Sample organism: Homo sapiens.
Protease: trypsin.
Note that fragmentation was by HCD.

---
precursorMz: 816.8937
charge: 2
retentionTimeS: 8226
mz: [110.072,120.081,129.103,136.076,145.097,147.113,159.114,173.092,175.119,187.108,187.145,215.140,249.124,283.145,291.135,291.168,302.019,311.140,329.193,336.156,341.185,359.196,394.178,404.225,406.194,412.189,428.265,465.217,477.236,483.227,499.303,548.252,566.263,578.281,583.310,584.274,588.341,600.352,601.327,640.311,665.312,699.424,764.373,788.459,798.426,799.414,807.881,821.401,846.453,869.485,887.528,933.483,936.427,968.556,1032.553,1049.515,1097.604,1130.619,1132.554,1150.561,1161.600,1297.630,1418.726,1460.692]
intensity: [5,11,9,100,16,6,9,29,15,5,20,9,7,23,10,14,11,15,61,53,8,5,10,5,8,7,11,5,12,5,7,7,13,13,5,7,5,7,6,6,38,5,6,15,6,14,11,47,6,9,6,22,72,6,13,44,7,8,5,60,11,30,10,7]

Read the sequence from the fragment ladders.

The precursor has m/z 816.8937 and charge 2+, which gives a neutral mass of 1631.773 Da.

y series read C-terminus first; origin at water plus a proton (19.018):
y1 147.113: +128.095 = K
y3 291.168: +144.055 = a gap, perhaps G + S
y4 406.194: +115.026 = D
y5 477.236: +71.042 = A
y6 578.281: +101.045 = T
y7 665.312: +87.031 = S
y8 764.373: +99.061 = V
y9 821.401: +57.028 = G
y10 936.427: +115.026 = possibly D
y11 1049.515: +113.088 = L/I
y12 1150.561: +101.046 = T
y13 1297.630: +147.069 = F
y14 1460.692: +163.062 = Y
Difference between MH+ and the last y ion: 172.09 = a gap, perhaps A + T

b-ion ladder, read starting at the N-terminus, from a single proton (1.007):
b2 173.092: +172.085 = a gap, perhaps A + T
b3 336.156: +163.064 = Y
b4 483.227: +147.071 = F
b5 584.274: +101.047 = T

Sequence with mass gaps: [172.085 Da]YFTL[115.026 Da]GVSTAD[144.055 Da]K. Mass does not tell L from I, so L stands for either.

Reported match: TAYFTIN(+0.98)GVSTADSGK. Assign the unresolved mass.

TA accounts for the 172.085 gap (calc. 172.085).
N(+0.98) accounts for the 115.026 gap (calc. 115.027).
SG accounts for the 144.055 gap (calc. 144.053).
Total: 1631.768 Da calculated, 1631.773 Da from the precursor.

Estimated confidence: 99%
Fragment assignments:
| m/z | ion |
|---|---|
| 120.081 | imm F |
| 129.103 | y1-18 |
| 136.076 | imm Y |
| 145.097 | a2 |
| 147.113 | y1 |
| 173.092 | b2 |
| 187.108 | y2-17 |
| 187.145 | TI-28 internal |
| 215.140 | TI internal |
| 249.124 | FT internal |
| 283.145 | YF-28 internal |
| 291.168 | y3 |
| 311.140 | YF internal |
| 336.156 | b3 |
| 359.196 | VSTA internal |
| 394.178 | YFT-18 internal |
| 406.194 | y4 |
| 412.189 | YFT internal |
| 465.217 | b4-18 |
| 477.236 | y5 |
| 483.227 | b4 |
| 566.263 | b5-18 |
| 578.281 | y6 |
| 584.274 | b5 |
| 640.311 | y13-18(2+) |
| 665.312 | y7 |
| 764.373 | y8 |
| 807.881 | parent-18(2+) |
| 821.401 | y9 |
| 936.427 | y10 |
| 1049.515 | y11 |
| 1132.554 | y12-18 |
| 1150.561 | y12 |
| 1297.630 | y13 |
| 1460.692 | y14 |